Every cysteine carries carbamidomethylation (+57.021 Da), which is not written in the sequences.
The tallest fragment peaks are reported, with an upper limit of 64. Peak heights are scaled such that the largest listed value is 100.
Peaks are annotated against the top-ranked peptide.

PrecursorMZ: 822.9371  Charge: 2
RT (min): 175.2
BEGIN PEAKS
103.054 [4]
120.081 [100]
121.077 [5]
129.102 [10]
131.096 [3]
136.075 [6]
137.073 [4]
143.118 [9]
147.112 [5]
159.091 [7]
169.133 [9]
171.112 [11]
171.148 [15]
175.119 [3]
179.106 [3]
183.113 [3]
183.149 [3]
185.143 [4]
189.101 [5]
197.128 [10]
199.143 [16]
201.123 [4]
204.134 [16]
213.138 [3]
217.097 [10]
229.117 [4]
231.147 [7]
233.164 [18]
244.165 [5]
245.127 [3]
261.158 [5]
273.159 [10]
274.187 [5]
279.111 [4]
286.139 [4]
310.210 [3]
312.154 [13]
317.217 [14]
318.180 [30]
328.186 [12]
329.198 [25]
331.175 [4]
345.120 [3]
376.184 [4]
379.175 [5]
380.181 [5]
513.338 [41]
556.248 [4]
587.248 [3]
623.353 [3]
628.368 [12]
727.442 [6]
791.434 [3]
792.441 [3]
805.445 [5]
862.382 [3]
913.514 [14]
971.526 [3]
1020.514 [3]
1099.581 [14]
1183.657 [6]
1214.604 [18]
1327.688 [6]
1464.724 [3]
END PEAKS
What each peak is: 147.112 = y1 +K, 204.134 = y2 +G, 317.217 = y3 +L, 513.338 = y5 +PV, 628.368 = y6 +D, 727.442 = y7 +V, 913.514 = y8 +W, 1099.581 = y10 +GE, 1214.604 = y11 +D, 1327.688 = y12 +I, 171.112 = b2 +GL, 318.180 = b3 +F, 129.102 = y1-H2O, 143.118 = a2, 169.133 = internal-PV-CO, 197.128 = internal-PV, 201.123 = internal-ID-CO, 229.117 = internal-ID, 233.164 = internal-LF-CO, 261.158 = internal-LF, 286.139 = internal-IDG, 310.210 = internal-PVL, 312.154 = internal-VDP, 376.184 = internal-FID, 120.081 = F immonium, 159.091 = W immonium
Candidate peptides:
1. GLFIDGEWVDPVLGK (99%)
Modifications: none; Precursor error: +2.3 ppm; Intensity explained: 64%; Bonds covered: 11 of 14; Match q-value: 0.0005; Species: Physcomitrium patens; Precursor neutral mass: 1643.860 Da; Stretches of unproven order: G1-L2, G6-E7, P11-V12

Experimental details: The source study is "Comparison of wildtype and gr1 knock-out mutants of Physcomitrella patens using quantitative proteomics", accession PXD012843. The sample derives from Physcomitrium patens. The study asks how loss of the plastid/mitochondrial glutathione reductase GR1 affects the moss proteome and redox balance. Wild-type background (redox sensor line) and gr1 knockout protonema were metabolically labelled with 15N and mixed, under low light or after 1 h of high light, with one label swap per light condition. Recorded for this sample: material: protonema; treatment: high light; time: 1 h; mixed genotypes: wild type background (plastid roGFP2 sensor line) and gr1 knockout. Enzyme used for proteolysis: trypsin. Instrument = Q Exactive; fragmentation = HCD.